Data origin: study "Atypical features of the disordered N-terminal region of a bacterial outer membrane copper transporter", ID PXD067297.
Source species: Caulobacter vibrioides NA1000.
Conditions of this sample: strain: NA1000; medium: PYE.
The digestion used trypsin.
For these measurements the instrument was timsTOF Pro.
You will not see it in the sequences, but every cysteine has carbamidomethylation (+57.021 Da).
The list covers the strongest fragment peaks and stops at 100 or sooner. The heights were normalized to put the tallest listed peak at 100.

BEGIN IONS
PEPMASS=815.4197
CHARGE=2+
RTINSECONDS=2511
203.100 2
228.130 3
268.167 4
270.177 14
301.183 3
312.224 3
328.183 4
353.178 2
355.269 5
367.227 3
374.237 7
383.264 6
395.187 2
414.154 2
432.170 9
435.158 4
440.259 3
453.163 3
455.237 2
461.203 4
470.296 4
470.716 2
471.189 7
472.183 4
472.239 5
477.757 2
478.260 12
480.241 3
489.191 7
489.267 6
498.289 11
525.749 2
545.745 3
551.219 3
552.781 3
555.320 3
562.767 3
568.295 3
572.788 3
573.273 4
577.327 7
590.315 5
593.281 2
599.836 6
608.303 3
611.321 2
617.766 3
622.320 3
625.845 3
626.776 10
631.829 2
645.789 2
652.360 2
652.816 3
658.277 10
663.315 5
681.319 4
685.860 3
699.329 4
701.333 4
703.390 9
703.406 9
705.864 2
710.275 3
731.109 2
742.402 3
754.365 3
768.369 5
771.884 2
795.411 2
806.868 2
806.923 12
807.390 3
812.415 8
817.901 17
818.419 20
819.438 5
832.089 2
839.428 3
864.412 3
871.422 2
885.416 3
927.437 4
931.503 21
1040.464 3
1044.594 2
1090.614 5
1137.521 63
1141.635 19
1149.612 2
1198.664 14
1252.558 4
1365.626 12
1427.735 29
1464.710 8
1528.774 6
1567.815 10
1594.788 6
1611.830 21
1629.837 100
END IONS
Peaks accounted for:
374.237,y4
489.267,y5 +D
590.315,y6 +T
703.406,y7 +L
818.419,y8 +D
931.503,y9 +L
1044.594,y10 +L
1141.635,y11 +P
1198.664,y12 +G
599.836,y12^2+
685.860,y14^2+ +GD
1427.735,y15 +G
1528.774,y16 +T
203.100,b2 +TT
432.170,b5 +GGD
489.191,b6 +G
699.329,b8 +PL
812.415,b9 +L
927.437,b10 +D
472.239,y5-17
705.864,y15-17^2+
471.189,b6-18
681.319,b8-18
806.923,p-17^2+
1629.837,p
268.167,internal GPL
Top candidate: TTGGDGPLLDLTDAGVK, near certain
Mods: none | Calculated mass: 1628.8257 Da | Precursor error: -0.5 ppm | Cleavages seen: 12 of 16 | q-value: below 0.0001 | From protein: RNA polymerase sigma factor RpoD (rpoD, P52324) | Protein positions: 14-30 | Taxon: Caulobacter vibrioides | Order taken from the database: G4-D5, A14-K17